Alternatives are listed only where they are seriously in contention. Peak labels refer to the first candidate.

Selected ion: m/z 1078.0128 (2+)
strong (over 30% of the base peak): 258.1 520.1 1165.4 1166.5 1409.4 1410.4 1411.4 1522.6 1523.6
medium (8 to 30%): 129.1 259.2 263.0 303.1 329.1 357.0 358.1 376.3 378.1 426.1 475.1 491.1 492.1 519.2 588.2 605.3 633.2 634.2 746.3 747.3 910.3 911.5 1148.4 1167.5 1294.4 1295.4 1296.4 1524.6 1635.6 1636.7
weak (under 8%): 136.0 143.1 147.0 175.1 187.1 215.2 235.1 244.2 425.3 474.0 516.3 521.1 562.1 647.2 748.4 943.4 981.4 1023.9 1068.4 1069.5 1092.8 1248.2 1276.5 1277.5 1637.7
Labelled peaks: y1 175.1; y2 303.1; y4 519.2; y5 634.2; y6 747.3; y7 910.3; y8 981.4; y9 1068.4; y10 1165.4; y11 1294.4; y12 1409.4; y13 1522.6; y14 1635.6; b2 143.1; b3 258.1; b4 357.0; b5 520.1; b6 633.2; b7 746.3; b15 1636.7; y10-NH3 1148.4; y11-H2O 1276.5; a4 329.1; a6 605.3; Y immonium 136.0; b5 M+1 521.1; y6 M+1 748.4; y7 M+1 911.5; y10 M+1 1166.5; y12 M+1 1410.4; y13 M+1 1523.6; b15 M+1 1637.7
Suggested sequence: AADVYLIDEPSAYLDSEQR
ID confidence: 0.99
Theoretical neutral mass: 2154.0117 Da
Precursor mass error: -0.3 ppm
Explained intensity: 67%
Bond coverage: 16 of 18
Order taken from the database: S16-E17

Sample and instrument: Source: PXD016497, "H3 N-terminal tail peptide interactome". Sample origin: Xenopus laevis. Experimental condition: material: egg extract; extract: biotinylated H3.3 N-terminal tail peptide pull-down, streptavidin beads. Digestion of the proteins employed trypsin. Instrument: Orbitrap Fusion; fragmentation: HCD. Expect fragment mass errors of up to 0.5 m/z.